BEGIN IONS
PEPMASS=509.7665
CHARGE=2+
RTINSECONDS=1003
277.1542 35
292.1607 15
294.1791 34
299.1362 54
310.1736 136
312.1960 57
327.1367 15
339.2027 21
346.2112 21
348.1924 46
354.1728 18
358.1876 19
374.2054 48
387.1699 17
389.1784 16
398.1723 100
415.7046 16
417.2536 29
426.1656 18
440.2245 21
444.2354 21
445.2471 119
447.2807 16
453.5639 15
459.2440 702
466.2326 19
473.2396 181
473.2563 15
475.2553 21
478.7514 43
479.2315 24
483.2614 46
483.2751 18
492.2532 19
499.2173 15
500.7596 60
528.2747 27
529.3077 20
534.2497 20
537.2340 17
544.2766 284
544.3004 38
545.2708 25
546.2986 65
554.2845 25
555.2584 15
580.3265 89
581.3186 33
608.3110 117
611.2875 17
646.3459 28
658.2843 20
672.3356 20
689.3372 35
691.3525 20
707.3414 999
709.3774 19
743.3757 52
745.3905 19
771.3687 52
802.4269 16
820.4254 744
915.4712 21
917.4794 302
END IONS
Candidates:
#1 TPLYAYYK (99%)
Mods: none
Formula: C51H71N9O13
Monoisotopic mass: 1017.5171 Da
Error: +1.3 ppm
Intensity explained: 80%
Observed mass: 1017.518 Da
Stretches of unproven order: Y7-K8
Matched peaks:
- 310.1736: y2
- 473.2396: y3
- 544.2766: y4
- 707.3414: y5
- 354.1728: y5^2
- 820.4254: y6
- 917.4794: y7
- 459.2440: y7^2
- 312.1960: b3
- 475.2553: b4
- 546.2986: b5
- 294.1791: b3-18
- 691.3525: b6-18
- 500.7596: prec-18^2
- 277.1542: internal LY
- 327.1367: internal YY
- 348.1924: internal LYA
- 374.2054: internal PLY
- 398.1723: internal YAY
- 445.2471: internal PLYA
- 608.3110: internal PLYAY
- 771.3687: internal PLYAYY

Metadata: The study covers Pichia kudriavzevii and Pichia kluyveri. Conditions of this sample: material: cells from culture; treatment: mono-culture. The protease here was trypsin. The mass spectrometer was timsTOF Pro.